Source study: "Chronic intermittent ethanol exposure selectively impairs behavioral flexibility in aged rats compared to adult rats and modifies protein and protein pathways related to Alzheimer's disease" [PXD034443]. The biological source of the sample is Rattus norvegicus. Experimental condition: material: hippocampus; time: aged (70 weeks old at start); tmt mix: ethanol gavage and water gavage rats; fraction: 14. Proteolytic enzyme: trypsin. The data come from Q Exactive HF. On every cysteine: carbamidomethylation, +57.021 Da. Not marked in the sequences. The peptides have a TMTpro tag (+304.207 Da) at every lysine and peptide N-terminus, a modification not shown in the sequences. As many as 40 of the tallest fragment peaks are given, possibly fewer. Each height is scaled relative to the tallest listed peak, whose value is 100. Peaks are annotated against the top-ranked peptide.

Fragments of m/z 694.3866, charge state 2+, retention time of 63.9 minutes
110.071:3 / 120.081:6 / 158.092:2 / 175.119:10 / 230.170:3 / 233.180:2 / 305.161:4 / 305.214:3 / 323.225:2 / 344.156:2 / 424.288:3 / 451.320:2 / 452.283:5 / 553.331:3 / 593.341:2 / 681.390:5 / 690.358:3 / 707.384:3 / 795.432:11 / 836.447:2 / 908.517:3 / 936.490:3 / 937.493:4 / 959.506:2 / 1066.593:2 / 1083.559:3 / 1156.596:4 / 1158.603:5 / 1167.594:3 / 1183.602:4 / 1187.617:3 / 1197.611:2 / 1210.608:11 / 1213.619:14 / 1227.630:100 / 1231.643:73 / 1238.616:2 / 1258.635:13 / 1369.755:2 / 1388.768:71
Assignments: {"b(4)": 795.432, "y(1)": 175.119, "Imm-F": 120.081, "b(1)": 452.283, "b(3)": 681.390, "y(2)-NH3": 305.161, "whole tag": 305.214, "b(5)": 908.517, "y(8)": 936.490, "b(2)": 553.331, "y(6)": 707.384, "y(6)-NH3": 690.358, "a(1)": 424.288, "y(5)": 593.341, "y(1)-NH3": 158.092, "b(7)": 1066.593}
First choice: FTQNLSAFR
Match probability: 99%
Competing matches: none
PTMs: only the fixed ones; Elemental formula: C57[13C]7H99N15[15N]2O17; Precursor error: +0.4 ppm; Cleavages seen: 7 of 8; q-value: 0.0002; Protein: Exportin 7 (Xpo7, F1LQM9); Residues: 1059-1067; Measured neutral mass: 1386.759 Da